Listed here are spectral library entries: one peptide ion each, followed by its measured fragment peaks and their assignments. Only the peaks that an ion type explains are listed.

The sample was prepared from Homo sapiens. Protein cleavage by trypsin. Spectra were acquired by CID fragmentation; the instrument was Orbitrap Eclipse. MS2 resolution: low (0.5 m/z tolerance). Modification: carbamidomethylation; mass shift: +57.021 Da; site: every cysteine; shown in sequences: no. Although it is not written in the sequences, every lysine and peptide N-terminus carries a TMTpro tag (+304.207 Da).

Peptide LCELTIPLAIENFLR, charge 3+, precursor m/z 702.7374
288.15: 20 <y(2)>
461.38: 20 <b(5)++>
517.81: 17 <b(6)++>
536.96: 100 <y(9)++>
549.31: 14 <y(4)>
560.41: 12 <b(2)-H2O>
593.61: 11 <y(10)++>
658.28: 17 <b(9)++>
678.36: 17 <y(5)>
715.10: 20 <b(10)++>
791.46: 17 <y(6)>
862.39: 10 <y(7)>
903.50: 34 <b(5)-H2O>
904.56: 13 <b(5)-H2O iso1>
910.28: 61 <b(13)++>
921.51: 14 <b(5)>
966.55: 12 <b(14)++>
1034.57: 63 <b(6)>
1035.62: 28 <b(6) iso1>
1055.60: 7 <y(9)-NH3>
1072.64: 93 <y(9)>
1073.65: 54 <y(9) iso1>
Certainty: 99%